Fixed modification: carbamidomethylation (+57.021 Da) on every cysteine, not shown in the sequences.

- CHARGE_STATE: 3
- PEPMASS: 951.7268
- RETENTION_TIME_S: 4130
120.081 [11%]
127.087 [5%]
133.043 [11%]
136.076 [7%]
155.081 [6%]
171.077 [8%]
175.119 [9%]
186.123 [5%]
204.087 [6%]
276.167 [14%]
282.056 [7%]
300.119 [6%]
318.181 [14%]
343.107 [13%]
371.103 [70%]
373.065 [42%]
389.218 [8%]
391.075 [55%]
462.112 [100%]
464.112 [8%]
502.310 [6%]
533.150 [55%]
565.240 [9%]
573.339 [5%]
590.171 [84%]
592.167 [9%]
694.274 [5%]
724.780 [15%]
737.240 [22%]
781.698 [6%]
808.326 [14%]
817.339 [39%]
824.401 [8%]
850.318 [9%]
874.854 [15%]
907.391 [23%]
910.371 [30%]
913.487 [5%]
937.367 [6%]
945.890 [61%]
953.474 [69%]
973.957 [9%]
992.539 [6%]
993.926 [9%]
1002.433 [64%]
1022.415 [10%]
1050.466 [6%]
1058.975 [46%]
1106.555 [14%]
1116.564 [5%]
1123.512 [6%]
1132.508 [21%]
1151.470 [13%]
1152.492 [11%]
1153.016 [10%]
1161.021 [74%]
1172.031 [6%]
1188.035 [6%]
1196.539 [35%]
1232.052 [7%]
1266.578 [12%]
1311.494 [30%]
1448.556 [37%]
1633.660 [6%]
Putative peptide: unassigned

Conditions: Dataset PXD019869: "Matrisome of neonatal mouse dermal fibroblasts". The sample comes from Mus musculus. Conditions of this sample: material: extracellular matrix deposited by neonatal dermal fibroblasts; genotype: wild type; extract: decellularized matrix, urea solubilized, deglycosylated, Lys-C/trypsin digest. Digestion protease: trypsin. The instrument in this experiment was LTQ Orbitrap Velos.